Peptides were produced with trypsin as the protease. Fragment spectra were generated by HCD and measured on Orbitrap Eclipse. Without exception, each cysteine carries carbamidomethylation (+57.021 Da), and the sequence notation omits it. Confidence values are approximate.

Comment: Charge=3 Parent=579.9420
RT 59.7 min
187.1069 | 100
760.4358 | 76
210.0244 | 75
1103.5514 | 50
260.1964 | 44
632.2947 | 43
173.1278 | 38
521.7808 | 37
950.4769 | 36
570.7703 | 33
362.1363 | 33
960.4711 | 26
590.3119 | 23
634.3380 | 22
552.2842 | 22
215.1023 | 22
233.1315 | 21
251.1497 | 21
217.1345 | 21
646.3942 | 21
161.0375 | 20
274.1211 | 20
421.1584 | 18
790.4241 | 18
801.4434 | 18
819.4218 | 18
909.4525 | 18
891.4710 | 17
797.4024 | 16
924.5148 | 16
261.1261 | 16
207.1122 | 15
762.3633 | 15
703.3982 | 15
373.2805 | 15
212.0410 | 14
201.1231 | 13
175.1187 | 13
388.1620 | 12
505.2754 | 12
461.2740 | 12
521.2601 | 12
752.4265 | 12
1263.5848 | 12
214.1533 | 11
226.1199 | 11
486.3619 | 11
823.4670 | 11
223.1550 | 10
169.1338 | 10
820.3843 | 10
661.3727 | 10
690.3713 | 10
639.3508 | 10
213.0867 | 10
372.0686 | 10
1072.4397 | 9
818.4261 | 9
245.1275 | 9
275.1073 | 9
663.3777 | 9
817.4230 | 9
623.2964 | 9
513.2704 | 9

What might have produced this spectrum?
DVM(ox)ICPDTSLEDAKK (very likely, 90%)

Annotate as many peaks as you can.
a2 187.11, y10 1103.55, y11++ 632.29, b3 362.14, y5 590.31, y10++ 552.28, b2 215.10, int. M(ox)IC 421.16, y7 790.42, y8 891.47, y13++ 762.36, y6 703.40, y4 461.27, y11 1263.58, y11-H2O++ 623.30